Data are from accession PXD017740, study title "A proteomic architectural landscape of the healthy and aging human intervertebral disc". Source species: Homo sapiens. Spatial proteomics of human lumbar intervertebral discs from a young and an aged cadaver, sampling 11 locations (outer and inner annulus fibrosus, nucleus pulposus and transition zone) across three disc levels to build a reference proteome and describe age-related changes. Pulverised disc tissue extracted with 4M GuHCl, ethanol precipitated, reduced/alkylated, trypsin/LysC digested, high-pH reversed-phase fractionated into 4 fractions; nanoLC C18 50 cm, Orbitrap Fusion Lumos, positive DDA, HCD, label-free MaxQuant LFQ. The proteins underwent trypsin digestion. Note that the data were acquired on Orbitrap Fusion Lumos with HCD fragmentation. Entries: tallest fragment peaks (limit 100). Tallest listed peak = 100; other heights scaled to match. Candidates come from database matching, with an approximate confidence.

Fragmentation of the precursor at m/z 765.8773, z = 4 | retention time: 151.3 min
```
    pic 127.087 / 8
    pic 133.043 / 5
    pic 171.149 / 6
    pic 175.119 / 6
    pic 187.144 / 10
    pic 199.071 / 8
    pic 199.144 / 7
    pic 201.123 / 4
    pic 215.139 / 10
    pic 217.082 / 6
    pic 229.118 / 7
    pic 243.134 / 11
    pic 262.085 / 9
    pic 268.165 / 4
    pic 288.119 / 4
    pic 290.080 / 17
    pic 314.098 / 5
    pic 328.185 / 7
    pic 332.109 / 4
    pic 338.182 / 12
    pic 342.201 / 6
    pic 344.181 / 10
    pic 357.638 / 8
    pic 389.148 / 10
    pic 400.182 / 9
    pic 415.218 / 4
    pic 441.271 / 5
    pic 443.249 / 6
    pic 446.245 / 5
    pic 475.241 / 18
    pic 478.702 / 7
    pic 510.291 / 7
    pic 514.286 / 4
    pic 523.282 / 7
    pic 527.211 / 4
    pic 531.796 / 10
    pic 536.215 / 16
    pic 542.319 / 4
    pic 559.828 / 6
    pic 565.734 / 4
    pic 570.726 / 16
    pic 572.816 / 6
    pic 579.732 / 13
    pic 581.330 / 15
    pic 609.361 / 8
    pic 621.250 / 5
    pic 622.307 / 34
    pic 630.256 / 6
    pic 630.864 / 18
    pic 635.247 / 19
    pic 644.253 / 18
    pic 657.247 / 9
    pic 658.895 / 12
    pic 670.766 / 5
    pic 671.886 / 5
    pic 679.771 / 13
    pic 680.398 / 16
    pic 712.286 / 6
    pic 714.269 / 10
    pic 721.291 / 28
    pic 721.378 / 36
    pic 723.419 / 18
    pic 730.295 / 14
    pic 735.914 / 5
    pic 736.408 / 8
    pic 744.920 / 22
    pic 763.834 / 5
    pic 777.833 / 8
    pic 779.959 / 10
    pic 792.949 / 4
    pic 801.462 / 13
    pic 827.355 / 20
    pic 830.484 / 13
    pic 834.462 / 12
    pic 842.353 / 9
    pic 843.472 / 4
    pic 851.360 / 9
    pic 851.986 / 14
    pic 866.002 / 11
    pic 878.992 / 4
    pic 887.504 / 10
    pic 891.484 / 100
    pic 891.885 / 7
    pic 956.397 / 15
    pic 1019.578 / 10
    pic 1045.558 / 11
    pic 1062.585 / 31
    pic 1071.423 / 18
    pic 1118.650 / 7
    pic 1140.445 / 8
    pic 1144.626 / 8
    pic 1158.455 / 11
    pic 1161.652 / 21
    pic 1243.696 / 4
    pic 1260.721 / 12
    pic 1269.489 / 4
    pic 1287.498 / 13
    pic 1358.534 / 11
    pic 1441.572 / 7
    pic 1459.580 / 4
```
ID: C[+57.0215]EVMHGIEDSEATLEVVVK[+43.0058]GIVFHYR [90%]
Precursor mass error: -1.4 ppm
Share of listed intensity explained: 86%
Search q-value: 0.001
Protein: Aggrecan core protein (ACAN, P16112)
Position in protein: 133-158
Organism: Homo sapiens
Residues whose order the peaks leave open: C1-E2, M4-H5
Assignments:
  175.12 y1
  338.18 y2
  475.24 y3
  622.31 y4
  721.38 y5
  834.46 y6
  891.48 y7
  446.25 y7++
  1062.59 y8
  531.80 y8++
  1161.65 y9
  581.33 y9++
  1260.72 y10
  630.86 y10++
  680.40 y11++
  744.92 y12++
  801.46 y13++
  851.99 y14++
  887.50 y15++
  290.08 b2
  389.15 b3
  657.25 b5
  714.27 b6
  357.64 b6++
  827.36 b7
  956.40 b8
  478.70 b8++
  1071.42 b9
  536.22 b9++
  1158.46 b10
  579.73 b10++
  1287.50 b11
  644.25 b11++
  1358.53 b12
  679.77 b12++
  1459.58 b13
  730.30 b13++
  851.36 b15++
  1045.56 y8-NH3
  523.28 y8-NH3++
  1144.63 y9-NH3
  572.82 y9-NH3++
  1243.70 y10-NH3
  671.89 y11-NH3++
  735.91 y12-H2O++
  736.41 y12-NH3++
  792.95 y13-NH3++
  843.47 y14-NH3++
  878.99 y15-NH3++
  527.21 b9-H2O++
  1140.45 b10-H2O
  570.73 b10-H2O++
  1269.49 b11-H2O
  635.25 b11-H2O++
  670.77 b12-H2O++
  1441.57 b13-H2O
  721.29 b13-H2O++
  777.83 b14-H2O++
  842.35 b15-H2O++
  891.89 b16-H2O++
  133.04 a1
  262.09 a2
  171.15 internal-VV-CO
  187.14 internal-TL-CO
  199.07 internal-SE-H2O
  199.14 internal-VV
  201.12 internal-EV-CO
  215.14 internal-TL
  217.08 internal-SE
  229.12 internal-EV
  243.13 internal-IE
  288.12 internal-SEA
  314.10 internal-EDS-H2O
  328.19 internal-EVV
  332.11 internal-EDS
  342.20 internal-LEV
  344.18 internal-TLE
  415.22 internal-EATL
  441.27 internal-LEVV
  443.25 internal-TLEV